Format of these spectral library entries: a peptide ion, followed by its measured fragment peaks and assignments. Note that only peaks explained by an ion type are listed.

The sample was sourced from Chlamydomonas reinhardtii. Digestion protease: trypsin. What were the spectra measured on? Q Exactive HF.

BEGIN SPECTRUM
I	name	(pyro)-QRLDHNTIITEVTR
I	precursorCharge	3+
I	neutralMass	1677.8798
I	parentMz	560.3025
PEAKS
175.119 <22> (y1)
496.254 <13> (b4)
504.283 <11> (y4)
605.326 <68> (y5)
718.404 <100> (y6)
747.349 <33> (b6)
830.389 <27> (b7-H2O)
831.493 <45> (y7)
848.402 <32> (b7)
END SPECTRUM
Chance of being right: 99%

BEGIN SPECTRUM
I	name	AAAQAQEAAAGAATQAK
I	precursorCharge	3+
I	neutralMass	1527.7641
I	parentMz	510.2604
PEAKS
143.081 <5> (b2)
200.103 <6> (int. AQ)
214.118 <5> (b3)
258.107 <5> (int. QE)
286.163 <7> (y6-H2O++)
342.179 <8> (b4)
413.216 <12> (b5)
447.255 <18> (y4)
518.294 <27> (y5)
541.268 <11> (b6)
589.328 <21> (y6)
646.354 <100> (y7)
670.311 <48> (b7)
717.388 <33> (y8)
END SPECTRUM
Chance of being right: 99%

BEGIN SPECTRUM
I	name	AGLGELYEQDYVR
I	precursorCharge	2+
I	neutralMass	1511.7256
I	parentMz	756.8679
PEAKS
136.076 <3> (Imm-Y)
175.119 <13> (y1)
242.148 <3> (b3)
428.217 <4> (b5)
437.252 <4> (y3)
680.334 <12> (y5)
686.349 <17> (b7-H2O)
809.372 <45> (y6)
972.436 <100> (y7)
1085.533 <59> (y8)
1271.589 <75> (y10)
END SPECTRUM
Chance of being right: 99%

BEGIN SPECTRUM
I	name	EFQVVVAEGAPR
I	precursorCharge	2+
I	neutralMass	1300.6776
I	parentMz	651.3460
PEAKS
175.119 <9> (y1)
249.124 <5> (a2)
255.145 <5> (y2-NH3)
343.205 <4> (y3)
387.166 <22> (b3-H2O)
400.229 <8> (y4)
405.175 <6> (b3)
504.281 <6> (y10-H2O++)
529.279 <7> (y5)
600.310 <28> (y6)
699.379 <62> (y7)
798.446 <100> (y8)
897.518 <38> (y9)
1025.562 <17> (y10)
END SPECTRUM
Chance of being right: 99%